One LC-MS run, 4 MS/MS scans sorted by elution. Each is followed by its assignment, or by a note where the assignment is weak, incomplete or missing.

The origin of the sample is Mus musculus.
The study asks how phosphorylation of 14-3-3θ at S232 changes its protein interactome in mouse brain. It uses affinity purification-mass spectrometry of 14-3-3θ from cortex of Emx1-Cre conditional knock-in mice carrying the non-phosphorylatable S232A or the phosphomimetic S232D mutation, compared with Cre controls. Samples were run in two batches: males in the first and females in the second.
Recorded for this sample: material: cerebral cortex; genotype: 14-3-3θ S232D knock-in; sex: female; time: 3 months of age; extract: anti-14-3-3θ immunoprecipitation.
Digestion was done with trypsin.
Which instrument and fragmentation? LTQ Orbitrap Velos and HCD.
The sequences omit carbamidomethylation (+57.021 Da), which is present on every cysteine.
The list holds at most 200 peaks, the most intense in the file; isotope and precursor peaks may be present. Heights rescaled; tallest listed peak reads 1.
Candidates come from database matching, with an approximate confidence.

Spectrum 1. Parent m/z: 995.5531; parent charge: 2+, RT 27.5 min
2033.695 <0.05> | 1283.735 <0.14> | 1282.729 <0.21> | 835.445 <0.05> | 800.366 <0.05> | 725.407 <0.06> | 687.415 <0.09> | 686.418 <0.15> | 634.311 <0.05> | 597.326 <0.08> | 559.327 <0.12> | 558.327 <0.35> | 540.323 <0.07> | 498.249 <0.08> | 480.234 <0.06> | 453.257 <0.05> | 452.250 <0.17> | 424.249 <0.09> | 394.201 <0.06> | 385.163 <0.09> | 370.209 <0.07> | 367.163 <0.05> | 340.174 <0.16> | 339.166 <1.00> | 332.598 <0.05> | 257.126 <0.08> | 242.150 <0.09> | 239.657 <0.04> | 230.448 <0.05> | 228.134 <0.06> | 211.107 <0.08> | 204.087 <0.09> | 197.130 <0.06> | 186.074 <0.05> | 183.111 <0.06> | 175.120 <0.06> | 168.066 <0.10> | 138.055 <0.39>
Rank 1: none found

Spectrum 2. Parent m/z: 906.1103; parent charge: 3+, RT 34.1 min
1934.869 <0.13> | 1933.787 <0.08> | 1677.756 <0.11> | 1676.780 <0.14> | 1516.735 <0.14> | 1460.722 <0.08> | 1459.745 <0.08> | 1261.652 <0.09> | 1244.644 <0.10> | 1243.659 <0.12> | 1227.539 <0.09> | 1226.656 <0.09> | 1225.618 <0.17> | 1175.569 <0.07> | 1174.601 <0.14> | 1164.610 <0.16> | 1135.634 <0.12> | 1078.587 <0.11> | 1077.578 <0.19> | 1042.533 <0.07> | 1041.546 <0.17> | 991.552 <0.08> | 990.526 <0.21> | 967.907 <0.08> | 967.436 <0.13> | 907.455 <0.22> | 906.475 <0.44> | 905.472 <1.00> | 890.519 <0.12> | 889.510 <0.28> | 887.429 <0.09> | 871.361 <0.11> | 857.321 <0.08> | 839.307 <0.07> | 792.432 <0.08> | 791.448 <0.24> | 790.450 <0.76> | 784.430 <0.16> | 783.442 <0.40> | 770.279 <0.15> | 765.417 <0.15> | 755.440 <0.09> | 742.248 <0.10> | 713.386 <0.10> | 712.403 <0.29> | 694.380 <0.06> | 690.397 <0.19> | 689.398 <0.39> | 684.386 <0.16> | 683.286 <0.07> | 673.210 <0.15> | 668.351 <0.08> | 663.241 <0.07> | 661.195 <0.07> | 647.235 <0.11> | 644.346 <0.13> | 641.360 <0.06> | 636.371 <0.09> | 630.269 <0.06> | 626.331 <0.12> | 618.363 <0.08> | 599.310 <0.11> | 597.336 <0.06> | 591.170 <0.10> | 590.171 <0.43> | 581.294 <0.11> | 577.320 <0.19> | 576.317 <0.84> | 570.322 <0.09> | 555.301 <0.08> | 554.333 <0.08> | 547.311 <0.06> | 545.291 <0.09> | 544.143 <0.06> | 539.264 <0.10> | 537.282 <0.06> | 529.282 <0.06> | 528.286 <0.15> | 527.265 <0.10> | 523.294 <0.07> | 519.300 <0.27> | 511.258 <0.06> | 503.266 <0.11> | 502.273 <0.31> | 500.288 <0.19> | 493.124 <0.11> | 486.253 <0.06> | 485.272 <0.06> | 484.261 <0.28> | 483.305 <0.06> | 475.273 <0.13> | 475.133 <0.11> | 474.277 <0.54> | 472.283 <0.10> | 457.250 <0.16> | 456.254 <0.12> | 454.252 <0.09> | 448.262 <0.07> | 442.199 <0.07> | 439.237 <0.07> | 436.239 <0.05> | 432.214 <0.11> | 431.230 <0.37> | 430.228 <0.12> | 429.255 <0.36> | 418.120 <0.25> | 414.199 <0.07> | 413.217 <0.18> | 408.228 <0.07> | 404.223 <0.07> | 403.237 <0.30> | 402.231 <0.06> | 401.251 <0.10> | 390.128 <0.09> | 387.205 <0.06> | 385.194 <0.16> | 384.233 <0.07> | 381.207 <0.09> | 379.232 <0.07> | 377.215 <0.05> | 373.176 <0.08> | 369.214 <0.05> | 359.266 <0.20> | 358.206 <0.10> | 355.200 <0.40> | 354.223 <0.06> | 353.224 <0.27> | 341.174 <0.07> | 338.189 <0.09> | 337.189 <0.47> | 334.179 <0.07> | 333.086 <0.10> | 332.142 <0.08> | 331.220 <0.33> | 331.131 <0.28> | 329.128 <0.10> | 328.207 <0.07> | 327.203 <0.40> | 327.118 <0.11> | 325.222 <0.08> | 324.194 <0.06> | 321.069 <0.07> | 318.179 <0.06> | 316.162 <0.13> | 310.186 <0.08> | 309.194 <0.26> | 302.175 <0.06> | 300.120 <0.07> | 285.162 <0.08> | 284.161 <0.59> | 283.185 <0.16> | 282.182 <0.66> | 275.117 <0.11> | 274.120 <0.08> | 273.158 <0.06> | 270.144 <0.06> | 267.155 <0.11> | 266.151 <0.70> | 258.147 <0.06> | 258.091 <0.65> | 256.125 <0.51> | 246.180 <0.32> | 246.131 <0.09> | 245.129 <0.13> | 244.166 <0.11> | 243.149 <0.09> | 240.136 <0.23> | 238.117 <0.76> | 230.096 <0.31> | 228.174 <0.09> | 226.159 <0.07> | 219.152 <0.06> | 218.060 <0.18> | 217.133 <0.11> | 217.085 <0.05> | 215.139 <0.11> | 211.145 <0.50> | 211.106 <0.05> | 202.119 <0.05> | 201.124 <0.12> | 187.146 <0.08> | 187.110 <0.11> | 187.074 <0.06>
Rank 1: APSVFPLAPCCGD[Dehydrated]TPSSTVTLGCLVK
Match confidence: uncertain
Other candidates: APSVFPLAPCCGDT[Dehydrated]PSSTVTLGCLVK - outside chance; APSVFPLAPCCGDTPS[Dehydrated]STVTLGCLVK - outside chance
Annotation (first sequence): 576.32 is y5, 238.12 is b3-H2O, 790.45 is y7, 266.15 is int. PSV-H2O, 282.18 is int. PLA, 284.16 is int. PSV, 256.13 is b3, 337.19 is b4-H2O, 327.20 is a4, 783.44 is b8, 355.20 is b4, 689.40 is y6, 431.23 is int. PSVF, 246.18 is y2, 502.27 is b5, 712.40 is b7, 484.26 is b5-H2O, 889.51 is y8, 519.30 is y4, 418.12 is int. PCC, 791.45 is y7 M+1, 359.27 is y3, 577.32 is y5 M+1, 690.40 is y6 M+1, 1077.58 is y10, 283.19 is int. PLA M+1, 1164.61 is y11, 765.42 is b8-H2O, 1676.78 is y16, 1516.74 is y15, 967.44 is y18 2+, 1243.66 is y12-H2O, 890.52 is y8 M+1, 267.16 is int. PSV-H2O M+1, 599.31 is b6, 1078.59 is y10 M+1, 1244.64 is y12-NH3, 329.13 is int. APC, 539.26 is int. PLAPC, 1261.65 is y12, 755.44 is a8, 338.19 is b4-H2O M+1, 1459.75 is y14, 285.16 is int. PSV M+1, 328.21 is a4 M+1, 379.23 is int. PLAP, 641.36 is int. PSVFPL, 694.38 is b7-H2O

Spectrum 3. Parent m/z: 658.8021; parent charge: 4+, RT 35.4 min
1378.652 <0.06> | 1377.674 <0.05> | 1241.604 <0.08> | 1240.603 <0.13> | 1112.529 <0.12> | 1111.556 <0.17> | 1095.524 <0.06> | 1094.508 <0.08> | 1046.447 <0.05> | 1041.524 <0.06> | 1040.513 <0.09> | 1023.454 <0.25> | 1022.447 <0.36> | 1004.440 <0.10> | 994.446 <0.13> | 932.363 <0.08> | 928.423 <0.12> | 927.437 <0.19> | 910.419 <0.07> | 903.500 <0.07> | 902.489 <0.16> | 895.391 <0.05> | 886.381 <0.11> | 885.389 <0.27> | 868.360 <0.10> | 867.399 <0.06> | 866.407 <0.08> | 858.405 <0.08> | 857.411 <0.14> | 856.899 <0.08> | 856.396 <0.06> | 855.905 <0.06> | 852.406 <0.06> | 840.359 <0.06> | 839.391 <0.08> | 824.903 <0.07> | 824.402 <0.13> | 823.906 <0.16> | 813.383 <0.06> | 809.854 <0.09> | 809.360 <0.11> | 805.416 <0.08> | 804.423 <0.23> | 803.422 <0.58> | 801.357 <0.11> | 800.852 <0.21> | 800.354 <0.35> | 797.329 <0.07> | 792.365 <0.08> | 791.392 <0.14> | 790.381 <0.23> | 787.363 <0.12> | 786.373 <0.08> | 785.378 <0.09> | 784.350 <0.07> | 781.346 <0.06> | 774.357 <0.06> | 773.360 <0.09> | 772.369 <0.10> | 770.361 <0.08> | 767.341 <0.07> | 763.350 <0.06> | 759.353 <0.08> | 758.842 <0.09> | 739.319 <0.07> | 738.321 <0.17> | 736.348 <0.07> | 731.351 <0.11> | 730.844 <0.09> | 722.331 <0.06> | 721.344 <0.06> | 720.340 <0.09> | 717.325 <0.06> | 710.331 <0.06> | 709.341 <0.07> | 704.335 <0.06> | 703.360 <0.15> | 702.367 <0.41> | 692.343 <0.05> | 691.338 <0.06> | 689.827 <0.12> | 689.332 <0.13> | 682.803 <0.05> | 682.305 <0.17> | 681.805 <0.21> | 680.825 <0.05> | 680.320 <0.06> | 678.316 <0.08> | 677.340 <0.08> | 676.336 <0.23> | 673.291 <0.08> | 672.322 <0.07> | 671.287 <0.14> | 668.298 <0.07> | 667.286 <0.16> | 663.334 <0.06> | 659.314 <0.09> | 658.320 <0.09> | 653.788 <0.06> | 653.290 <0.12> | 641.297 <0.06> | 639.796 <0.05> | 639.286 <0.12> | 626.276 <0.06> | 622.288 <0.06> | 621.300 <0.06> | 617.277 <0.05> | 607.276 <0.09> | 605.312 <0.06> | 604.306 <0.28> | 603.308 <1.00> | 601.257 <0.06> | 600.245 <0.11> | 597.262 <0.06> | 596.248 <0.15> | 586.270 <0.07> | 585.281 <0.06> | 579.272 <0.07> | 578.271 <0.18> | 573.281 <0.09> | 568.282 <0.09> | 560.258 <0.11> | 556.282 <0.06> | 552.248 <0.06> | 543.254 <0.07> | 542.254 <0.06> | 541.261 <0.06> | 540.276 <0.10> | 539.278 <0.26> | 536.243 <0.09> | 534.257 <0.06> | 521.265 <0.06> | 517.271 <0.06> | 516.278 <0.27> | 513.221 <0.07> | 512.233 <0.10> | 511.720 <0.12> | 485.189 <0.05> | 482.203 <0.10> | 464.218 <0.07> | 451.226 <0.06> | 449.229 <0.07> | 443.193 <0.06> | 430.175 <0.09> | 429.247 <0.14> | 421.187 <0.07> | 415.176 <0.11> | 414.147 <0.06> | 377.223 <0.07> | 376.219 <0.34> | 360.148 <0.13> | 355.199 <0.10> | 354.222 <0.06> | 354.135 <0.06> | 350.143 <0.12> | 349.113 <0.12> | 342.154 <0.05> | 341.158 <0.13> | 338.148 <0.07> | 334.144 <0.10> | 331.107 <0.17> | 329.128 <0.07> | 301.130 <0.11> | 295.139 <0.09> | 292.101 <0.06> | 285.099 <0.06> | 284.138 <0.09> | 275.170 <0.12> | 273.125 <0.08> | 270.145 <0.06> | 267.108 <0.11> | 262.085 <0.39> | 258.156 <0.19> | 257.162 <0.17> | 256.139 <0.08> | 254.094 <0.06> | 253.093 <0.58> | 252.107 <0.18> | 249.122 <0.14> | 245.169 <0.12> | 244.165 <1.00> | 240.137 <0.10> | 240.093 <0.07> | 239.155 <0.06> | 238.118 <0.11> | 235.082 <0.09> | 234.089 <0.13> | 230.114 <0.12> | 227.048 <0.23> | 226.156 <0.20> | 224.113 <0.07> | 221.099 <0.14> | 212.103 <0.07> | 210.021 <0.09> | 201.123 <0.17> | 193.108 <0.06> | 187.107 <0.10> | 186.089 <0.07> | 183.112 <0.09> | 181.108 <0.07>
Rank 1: QEGNVFSCSVM[Oxidation]HEALHNHYTQK
Match confidence: probable
Other candidates: n/a
Annotation: 376.22 is y3, 539.28 is y4, 676.34 is y5, 790.38 is y6, 927.44 is y7, 1111.56 is y9, 257.16 is y2-H2O, 823.91 is y14-CH4SO 2+, 824.40 is y14-CH4SO 2+ M+1, 689.33 is y11 2+, 1240.60 is y10, 689.83 is y11 2+ M+1, 653.29 is y16 3+, 230.11 is a2, 275.17 is y2, 540.28 is y4 M+1, 772.37 is y6-H2O, 773.36 is y19 3+, 1040.51 is y8, 1241.60 is y10 M+1, 677.34 is y5 M+1, 792.37 is y20 3+, 910.42 is y7-NH3, 240.09 is b2-H2O, 824.90 is y14-CH4SO 2+ M+2, 377.22 is y3 M+1, 464.22 is y7 2+, 1041.52 is y8 M+1, 521.27 is y4-H2O, 556.28 is y9 2+, 680.32 is y11-H2O 2+, 270.15 is y4 2+, 855.91 is y14 2+, 1377.67 is y11, 680.83 is y11-H2O 2+ M+1

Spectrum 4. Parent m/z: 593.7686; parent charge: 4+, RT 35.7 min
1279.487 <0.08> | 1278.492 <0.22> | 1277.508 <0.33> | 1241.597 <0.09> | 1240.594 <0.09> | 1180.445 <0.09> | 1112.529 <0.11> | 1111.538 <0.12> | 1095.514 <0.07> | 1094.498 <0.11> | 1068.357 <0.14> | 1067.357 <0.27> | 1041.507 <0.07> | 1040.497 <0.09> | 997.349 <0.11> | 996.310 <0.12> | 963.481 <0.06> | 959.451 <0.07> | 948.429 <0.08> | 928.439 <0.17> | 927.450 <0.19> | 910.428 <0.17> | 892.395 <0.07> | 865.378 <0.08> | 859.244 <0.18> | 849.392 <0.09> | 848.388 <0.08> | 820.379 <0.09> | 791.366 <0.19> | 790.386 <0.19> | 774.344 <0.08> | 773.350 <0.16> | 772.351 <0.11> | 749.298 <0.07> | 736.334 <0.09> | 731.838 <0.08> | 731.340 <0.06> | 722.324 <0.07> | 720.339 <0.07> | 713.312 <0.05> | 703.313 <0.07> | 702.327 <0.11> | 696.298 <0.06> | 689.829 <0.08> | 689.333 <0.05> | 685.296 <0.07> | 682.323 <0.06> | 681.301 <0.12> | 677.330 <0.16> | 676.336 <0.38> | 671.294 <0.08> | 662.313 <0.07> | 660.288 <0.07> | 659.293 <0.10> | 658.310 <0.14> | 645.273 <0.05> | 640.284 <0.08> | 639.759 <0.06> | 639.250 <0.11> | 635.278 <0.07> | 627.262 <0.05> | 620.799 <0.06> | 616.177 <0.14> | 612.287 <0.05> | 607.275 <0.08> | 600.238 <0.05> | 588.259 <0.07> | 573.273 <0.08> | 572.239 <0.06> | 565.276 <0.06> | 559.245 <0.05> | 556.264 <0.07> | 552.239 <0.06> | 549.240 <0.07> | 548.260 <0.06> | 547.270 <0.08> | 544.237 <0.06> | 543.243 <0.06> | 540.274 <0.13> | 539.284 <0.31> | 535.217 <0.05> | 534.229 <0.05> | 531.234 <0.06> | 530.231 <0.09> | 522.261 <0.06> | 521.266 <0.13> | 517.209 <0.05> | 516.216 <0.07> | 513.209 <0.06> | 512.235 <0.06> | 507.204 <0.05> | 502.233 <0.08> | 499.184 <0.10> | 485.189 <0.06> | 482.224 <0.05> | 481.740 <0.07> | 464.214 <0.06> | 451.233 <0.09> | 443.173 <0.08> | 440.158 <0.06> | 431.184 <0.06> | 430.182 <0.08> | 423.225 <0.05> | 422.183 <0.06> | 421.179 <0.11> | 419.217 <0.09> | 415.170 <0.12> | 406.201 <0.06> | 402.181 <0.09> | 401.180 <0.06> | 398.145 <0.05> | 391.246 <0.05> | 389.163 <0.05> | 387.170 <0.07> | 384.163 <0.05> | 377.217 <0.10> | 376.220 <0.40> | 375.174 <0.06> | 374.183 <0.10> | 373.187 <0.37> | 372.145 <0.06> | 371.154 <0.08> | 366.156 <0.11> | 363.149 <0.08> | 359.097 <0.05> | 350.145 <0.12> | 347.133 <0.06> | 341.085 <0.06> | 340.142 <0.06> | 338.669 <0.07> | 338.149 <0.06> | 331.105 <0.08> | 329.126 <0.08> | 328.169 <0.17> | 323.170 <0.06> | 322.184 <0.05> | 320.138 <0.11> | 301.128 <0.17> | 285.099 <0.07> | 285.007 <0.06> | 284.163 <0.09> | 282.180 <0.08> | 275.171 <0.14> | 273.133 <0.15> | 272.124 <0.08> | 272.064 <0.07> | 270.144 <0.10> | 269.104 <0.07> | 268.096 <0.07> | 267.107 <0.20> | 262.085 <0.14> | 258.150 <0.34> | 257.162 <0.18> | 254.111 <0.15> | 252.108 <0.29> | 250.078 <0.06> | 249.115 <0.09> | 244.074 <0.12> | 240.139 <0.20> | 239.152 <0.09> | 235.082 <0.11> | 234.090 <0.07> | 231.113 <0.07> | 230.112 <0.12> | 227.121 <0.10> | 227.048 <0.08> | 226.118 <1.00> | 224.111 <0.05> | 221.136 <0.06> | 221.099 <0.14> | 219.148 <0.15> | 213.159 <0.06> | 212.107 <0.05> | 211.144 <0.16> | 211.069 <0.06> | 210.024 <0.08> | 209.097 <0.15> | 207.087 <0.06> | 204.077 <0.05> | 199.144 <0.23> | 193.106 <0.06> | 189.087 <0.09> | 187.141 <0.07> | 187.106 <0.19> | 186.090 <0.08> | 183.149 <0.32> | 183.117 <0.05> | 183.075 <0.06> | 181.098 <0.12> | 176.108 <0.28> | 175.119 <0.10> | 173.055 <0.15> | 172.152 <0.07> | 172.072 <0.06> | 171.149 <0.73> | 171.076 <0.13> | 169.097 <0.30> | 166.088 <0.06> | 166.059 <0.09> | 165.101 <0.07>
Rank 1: GDVFTCS[Dehydrated]VM[Oxidation]HEALHNHYTQK
Match confidence: outside chance
Other candidates: GDVFT[Dehydrated]CSVM[Oxidation]HEALHNHYTQK - outside chance; GD[Dehydrated]VFTCSVM[Oxidation]HEALHNHYTQK - outside chance; GDVFTCSVM[Oxidation]HE[Dehydrated]ALHNHYTQK - outside chance
Annotation (first sequence): 226.12 is y5 3+, 376.22 is y3, 676.34 is y5, 539.28 is y4, 790.39 is y6, 927.45 is y7, 257.16 is y2-H2O, 910.43 is y7-NH3, 773.35 is y6-NH3, 254.11 is b3-H2O, 173.06 is b2, 275.17 is y2, 521.27 is y4-H2O, 415.17 is int. NHY, 772.35 is y19 3+, 270.14 is y4 2+, 1240.59 is y10, 1241.60 is y10 M+1, 331.11 is int. TCS[Dehydrated], 547.27 is y9-H2O 2+, 272.12 is b3, 329.13 is int. CS[Dehydrated]V, 502.23 is b5-H2O, 689.83 is y11 2+ M+1, 516.22 is int. NHYT, 749.30 is b7, 338.67 is y5 2+, 401.18 is b4-H2O, 620.80 is y10 2+, 522.26 is y4-NH3, 513.21 is int. VM[Oxidation]HE, 612.29 is y10-NH3 2+, 689.33 is y11 2+